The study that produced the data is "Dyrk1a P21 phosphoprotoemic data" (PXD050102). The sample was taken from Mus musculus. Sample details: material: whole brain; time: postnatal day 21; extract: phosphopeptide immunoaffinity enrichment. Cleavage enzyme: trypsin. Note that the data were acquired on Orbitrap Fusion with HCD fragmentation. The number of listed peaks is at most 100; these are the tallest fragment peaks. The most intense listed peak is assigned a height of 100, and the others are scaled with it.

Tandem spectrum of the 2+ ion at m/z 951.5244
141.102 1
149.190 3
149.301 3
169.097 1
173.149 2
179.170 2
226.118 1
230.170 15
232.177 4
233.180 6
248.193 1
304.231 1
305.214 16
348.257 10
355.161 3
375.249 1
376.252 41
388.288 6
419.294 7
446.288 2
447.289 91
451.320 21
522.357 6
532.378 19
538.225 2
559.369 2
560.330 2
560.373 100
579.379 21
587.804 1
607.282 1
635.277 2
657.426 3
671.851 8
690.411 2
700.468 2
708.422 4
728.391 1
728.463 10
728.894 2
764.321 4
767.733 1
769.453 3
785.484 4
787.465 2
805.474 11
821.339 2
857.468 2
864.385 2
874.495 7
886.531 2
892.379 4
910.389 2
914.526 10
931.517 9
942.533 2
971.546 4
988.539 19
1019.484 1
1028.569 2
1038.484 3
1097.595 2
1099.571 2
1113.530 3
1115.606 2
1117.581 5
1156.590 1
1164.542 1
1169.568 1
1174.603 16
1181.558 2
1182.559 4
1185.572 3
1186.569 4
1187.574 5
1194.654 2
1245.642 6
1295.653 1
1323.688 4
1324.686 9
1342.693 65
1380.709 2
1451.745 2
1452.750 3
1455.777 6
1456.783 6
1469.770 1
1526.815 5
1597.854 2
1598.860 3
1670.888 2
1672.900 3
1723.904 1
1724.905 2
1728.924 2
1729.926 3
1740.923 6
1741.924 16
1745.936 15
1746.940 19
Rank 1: (tmtpro)-AALPAGEGGS(-h2o)PEGAK(tmtpro) (likely, 80%)
Neutral mass: 1901.034 Da
Annotation: 560.373 b3, 447.289 b2, 1342.693 y12, 376.252 b1, 579.379 y3, 451.320 y1, 532.378 a3, 988.539 y8, 305.214 tag ion, 1174.603 y10, 805.474 y5, 348.257 a1, 914.526 b7, 728.463 b5, 931.517 y7, 1324.686 y12-H2O, 671.851 y12(2+), 874.495 y6, 419.294 a2, 1456.783 y13 13C, 522.357 y2, 1245.642 y11, 1455.777 y13, 1526.815 y14, 1117.581 y9, 785.484 b6, 1323.688 b12, 708.422 y4, 971.546 b8, 355.161 internal PAGE, 1452.750 b14 13C, 657.426 b4, 1451.745 b14, 942.533 p-H2O(2+), 1028.569 b9, 1097.595 b10, 787.465 y5-H2O, 700.468 a5, 690.411 y4-H2O, 728.894 y13(2+) 13C, 886.531 a7, 1194.654 b11, 857.468 y6-NH3, 1380.709 b13, 1099.571 y9-H2O, 587.804 y10(2+), 728.391 y13(2+), 226.118 internal PAG, 1156.590 y10-H2O, 169.097 internal PA, 141.102 internal PA-CO